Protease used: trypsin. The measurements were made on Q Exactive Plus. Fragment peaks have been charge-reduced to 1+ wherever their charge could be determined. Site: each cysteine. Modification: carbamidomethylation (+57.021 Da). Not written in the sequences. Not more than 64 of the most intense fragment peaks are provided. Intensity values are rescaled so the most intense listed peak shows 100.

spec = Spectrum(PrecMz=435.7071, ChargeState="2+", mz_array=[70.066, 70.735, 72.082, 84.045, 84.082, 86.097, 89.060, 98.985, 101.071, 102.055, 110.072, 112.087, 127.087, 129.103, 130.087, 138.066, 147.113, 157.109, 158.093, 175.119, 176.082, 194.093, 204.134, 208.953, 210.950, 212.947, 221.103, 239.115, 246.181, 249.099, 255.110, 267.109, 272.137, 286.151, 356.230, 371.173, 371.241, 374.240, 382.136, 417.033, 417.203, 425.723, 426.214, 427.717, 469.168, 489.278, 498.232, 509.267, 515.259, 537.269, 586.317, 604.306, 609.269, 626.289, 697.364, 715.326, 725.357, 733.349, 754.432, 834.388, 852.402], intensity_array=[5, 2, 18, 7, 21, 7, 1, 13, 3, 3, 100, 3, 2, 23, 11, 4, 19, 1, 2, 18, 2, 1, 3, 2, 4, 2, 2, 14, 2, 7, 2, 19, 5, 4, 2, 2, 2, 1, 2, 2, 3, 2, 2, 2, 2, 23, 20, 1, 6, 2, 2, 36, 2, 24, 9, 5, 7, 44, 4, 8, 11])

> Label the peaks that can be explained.
  175.119 y1 +R
  489.278 y4 +SIN
  604.306 y5 +D
  733.349 y6 +E
  267.109 b2 +HE
  382.136 b3 +D
  469.168 b4 +S
  157.109 y1-18
  158.093 y1-17
  272.137 y2-17
  249.099 b2-18
  239.115 a2
  84.045 imm(E-18)
  86.097 imm(L/I)
  102.055 imm(E)
  110.072 imm(H)
  112.087 imm(R-17)

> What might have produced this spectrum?
HEDSINR
Assignment confidence: confident, 99%
Could also be: none in contention